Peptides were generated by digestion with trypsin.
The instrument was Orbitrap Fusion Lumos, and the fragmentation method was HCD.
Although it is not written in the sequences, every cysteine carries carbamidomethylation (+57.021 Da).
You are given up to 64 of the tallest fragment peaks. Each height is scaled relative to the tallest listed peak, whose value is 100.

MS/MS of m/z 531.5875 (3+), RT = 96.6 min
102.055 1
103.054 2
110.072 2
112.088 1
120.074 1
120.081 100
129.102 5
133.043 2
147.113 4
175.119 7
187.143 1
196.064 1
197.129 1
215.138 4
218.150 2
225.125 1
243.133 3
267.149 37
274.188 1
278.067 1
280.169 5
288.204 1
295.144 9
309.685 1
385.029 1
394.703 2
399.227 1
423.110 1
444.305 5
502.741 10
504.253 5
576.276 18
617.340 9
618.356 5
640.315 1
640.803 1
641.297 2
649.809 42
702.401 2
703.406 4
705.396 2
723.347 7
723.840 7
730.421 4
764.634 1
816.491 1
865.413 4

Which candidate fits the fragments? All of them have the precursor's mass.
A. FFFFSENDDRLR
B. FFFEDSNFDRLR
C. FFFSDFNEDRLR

A, that is, FFFFSENDDRLR.

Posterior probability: 99%
What each peak is: 102.055 = imm(E); 112.088 = imm(R-NH3); 120.081 = imm(F); 175.119 = y1; 267.149 = a2; 280.169 = y4(2+); 288.204 = y2; 295.144 = b2; 394.703 = y6(2+); 444.305 = y3; 502.741 = y8(2+); 576.276 = y9(2+); 640.803 = y10-H2O(2+); 641.297 = y10-NH3(2+); 649.809 = y10(2+); 723.347 = y11(2+)